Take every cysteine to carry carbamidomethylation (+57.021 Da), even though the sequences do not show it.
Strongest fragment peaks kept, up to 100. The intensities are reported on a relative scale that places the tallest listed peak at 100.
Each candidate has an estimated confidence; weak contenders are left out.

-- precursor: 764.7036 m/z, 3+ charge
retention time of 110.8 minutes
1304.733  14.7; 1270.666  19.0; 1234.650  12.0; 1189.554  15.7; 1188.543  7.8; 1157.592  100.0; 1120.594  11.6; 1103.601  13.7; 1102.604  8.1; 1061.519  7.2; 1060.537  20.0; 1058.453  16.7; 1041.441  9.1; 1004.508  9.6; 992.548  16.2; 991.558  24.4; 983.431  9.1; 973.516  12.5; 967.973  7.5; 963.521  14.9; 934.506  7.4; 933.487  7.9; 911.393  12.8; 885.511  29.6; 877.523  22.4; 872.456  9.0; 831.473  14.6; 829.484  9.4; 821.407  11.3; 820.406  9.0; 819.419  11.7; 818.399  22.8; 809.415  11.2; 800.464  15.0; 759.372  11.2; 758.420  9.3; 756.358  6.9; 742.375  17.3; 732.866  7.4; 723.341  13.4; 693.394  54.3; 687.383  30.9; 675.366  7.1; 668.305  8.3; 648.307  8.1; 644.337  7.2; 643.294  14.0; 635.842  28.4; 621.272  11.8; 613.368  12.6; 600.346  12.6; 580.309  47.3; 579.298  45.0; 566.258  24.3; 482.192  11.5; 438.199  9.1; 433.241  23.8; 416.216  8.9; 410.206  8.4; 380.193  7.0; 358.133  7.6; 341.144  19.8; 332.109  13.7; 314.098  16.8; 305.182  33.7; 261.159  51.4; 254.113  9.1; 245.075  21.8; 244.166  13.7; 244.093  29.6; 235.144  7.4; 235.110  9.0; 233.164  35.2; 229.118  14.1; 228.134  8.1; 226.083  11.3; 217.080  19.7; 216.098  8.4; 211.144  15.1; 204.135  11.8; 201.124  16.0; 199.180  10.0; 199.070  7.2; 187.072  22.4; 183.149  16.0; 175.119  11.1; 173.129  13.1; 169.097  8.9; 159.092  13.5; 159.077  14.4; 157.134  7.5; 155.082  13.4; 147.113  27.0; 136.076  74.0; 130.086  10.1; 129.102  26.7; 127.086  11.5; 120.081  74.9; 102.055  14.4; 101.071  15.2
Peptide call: DAGPPGASSNGFNENLALFQTGK
ID confidence: very high, 99%
Mods: none
Chemical formula: C99H150N28O35
Mass error: +3.1 ppm
Backbone bonds with an ion: 17 of 22
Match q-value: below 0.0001
Measured neutral mass: 2291.089 Da
Fragment annotation:
147.113,y1+
204.135,y2+
305.182,y3+
433.241,y4+
580.309,y5+
693.394,y6+
877.523,y8+
991.558,y9+
1120.594,y10+
1234.650,y11+
820.406,y15++
187.072,b2+
244.093,b3+
341.144,b4+
438.199,b5+
566.258,b7+
911.393,b11+
1058.453,b12+
129.102,y1-H2O+
130.086,y1-NH3+
416.216,y4-NH3+
967.973,y19-NH3++
226.083,b3-H2O+
159.077,a2+
216.098,a3+
410.206,a5+
358.133,NEN internal
101.071,imm(Q)
102.055,imm(E)
120.081,imm(F)

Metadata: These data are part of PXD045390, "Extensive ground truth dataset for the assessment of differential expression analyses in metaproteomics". The digesting enzyme was trypsin. Tandem mass spectra were obtained on Orbitrap Exploris 480 by means of HCD fragmentation.